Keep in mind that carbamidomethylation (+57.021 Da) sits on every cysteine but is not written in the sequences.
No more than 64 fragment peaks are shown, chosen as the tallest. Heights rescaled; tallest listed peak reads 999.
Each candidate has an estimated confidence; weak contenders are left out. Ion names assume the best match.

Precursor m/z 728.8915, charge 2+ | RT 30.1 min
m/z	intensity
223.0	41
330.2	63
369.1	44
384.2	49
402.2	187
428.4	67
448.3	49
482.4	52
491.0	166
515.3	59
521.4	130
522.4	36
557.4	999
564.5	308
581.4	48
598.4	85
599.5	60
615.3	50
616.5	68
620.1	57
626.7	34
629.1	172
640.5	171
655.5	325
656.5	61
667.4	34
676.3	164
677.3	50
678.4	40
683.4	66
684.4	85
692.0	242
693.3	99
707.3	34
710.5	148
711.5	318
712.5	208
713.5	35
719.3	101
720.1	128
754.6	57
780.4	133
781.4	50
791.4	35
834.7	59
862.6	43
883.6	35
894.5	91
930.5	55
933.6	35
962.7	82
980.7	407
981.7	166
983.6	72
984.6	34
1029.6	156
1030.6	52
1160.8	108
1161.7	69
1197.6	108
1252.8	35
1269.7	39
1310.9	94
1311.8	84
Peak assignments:
428.4	y4
683.4	y6
754.6	y7
883.6	y8
980.7	y9
491.0	y9²⁺
564.5	y10²⁺
629.1	y11²⁺
330.2	b3
930.5	b8
1029.6	b9
1197.6	b11
1310.9	b12
962.7	y9-H2O
684.4	y12-H2O²⁺
720.1	p-H2O²⁺
981.7	y9 iso1
1030.6	b9 iso1
1311.8	b12 iso1
Proposed sequence: AEEFPEARVPAIK (near certain, 99%)
Elemental formula: C66H105N17O20
Precursor error: -2.6 ppm
Share of listed intensity explained: 33%
Protein match: Probable chaperone CsaA (csaA, P37584)
Protein positions: 20-32
Residues the ladder does not order: A1-E2, P10-A11

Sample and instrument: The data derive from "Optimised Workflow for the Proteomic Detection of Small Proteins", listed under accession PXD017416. The specimen is from Bacillus subtilis subsp. subtilis str. 168. Sample conditions: strain: 168 trp+; material: cells (intracellular proteins); extract: Lys-C digest; method: LTQ Orbitrap Elite, CID. For these spectra the fragmentation method was CID. MS2 resolution: low (0.5 m/z tolerance).